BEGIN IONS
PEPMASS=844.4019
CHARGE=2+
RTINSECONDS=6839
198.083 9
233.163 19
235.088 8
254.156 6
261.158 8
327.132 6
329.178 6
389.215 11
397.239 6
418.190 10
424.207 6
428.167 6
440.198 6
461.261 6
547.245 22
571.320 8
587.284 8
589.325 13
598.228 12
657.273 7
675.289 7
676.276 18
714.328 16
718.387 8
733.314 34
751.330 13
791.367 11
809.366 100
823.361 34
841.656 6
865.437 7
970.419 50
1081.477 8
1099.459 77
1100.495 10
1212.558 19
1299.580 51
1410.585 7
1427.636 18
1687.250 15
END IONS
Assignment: FLQSLEFFEENER (high, 99%)
PTMs: none; Chemical formula: C77H110N18O25; Calculated mass: 1686.7890 Da; Backbone bonds with an ion: 8 of 12; Neutral mass: 1686.789 Da; Stretches of unproven order: F1-L2, E10-R13
Matched peaks:
* 233.16 = a2
* 261.16 = b2
* 329.18 = int LQS
* 389.22 = b3
* 547.25 = y4
* 571.32 = b5-18
* 589.33 = b5
* 676.28 = y5
* 714.33 = y11(2+)
* 718.39 = b6
* 823.36 = y6
* 865.44 = b7
* 970.42 = y7
* 1081.48 = y8-18
* 1099.46 = y8
* 1212.56 = y9
* 1299.58 = y10
* 1410.59 = y11-17
* 1427.64 = y11

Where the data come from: The study asks how after-ripening, which reduces grain dormancy, changes phosphosignaling in barley embryos during water imbibition. Freshly harvested and after-ripened half-grains were imbibed for 0, 1, 3 and 10 h, and the phosphoproteomes of the dissected embryos were compared. The sample: organism: Hordeum vulgare; strain: Golden Promise; material: embryo; extract: phosphopeptide enrichment (HAMMOC, titania). For digestion, trypsin was used. MS/MS acquired on TripleTOF 5600.